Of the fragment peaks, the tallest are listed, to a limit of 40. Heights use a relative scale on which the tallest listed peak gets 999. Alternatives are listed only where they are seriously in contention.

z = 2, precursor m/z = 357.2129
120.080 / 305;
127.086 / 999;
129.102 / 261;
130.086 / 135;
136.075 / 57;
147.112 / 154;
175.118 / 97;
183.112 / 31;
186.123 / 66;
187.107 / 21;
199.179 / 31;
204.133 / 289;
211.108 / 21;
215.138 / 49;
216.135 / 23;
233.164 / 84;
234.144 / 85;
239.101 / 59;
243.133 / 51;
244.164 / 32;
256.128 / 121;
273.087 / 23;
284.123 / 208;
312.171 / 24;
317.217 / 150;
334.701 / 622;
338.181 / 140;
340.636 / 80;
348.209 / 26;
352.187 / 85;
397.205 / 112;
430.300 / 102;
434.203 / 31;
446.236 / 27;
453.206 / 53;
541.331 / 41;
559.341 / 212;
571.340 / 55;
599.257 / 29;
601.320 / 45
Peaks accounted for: y2 = 204.133, y1-H2O = 129.102, b3 = 284.123, y1 = 147.112, y3 = 317.217, y1-NH3 = 130.086, a3 = 256.128, b4 = 397.205, y4 = 430.300, y2-H2O = 186.123, p-H2O++ = 348.209, y2-NH3 = 187.107
Assignment: APDLLGK
Reliability: 95%
Runners-up: none
Elemental formula: C32H56N8O10
Monoisotopic mass: 712.4119 Da
Intensity explained: 33%
Bonds covered: 4 of 6
Protein: Protein linkin (lnkn-1, P30639)
Position in protein: 24-30
Protein's organism: Caenorhabditis elegans
Residues whose order the peaks leave open: A1-D3

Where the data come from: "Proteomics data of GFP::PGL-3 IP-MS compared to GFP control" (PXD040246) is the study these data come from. The analysed material came from Caenorhabditis elegans. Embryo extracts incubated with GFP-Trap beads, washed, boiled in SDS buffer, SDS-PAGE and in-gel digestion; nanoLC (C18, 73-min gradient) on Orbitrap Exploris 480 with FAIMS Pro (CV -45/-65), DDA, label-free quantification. Conditions of this sample: material: embryos; treatment: heat stress (26 °C); extract: GFP-Trap immunoprecipitation. The proteins had been digested by trypsin. Data were collected with HCD fragmentation on Orbitrap Exploris 480.